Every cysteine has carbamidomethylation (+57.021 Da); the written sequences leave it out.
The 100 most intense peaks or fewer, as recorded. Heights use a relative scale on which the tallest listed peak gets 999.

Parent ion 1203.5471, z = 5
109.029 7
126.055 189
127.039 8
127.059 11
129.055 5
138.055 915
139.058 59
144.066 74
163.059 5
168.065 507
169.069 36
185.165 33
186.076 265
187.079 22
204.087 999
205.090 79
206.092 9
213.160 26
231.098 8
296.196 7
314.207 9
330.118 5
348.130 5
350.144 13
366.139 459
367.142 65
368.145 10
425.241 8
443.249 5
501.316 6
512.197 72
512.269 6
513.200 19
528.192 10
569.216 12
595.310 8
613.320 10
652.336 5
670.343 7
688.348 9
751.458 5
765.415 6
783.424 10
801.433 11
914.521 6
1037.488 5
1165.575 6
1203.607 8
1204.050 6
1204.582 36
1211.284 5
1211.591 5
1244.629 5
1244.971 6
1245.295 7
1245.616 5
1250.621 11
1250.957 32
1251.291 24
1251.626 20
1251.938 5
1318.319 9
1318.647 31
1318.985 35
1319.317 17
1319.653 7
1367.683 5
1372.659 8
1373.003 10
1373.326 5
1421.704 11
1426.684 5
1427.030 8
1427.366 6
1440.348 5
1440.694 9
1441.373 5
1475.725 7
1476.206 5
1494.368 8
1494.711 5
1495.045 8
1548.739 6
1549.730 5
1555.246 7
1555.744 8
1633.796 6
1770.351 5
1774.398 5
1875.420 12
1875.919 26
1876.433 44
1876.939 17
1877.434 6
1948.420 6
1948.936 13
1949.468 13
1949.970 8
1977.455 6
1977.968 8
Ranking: no reliable match

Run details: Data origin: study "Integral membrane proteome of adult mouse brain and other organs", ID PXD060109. The material is from Mus musculus. Sample details: genotype: wild type; material: kidney; extract: integral membrane fraction (carbonate-extracted); time: adult. Protein cleavage by trypsin.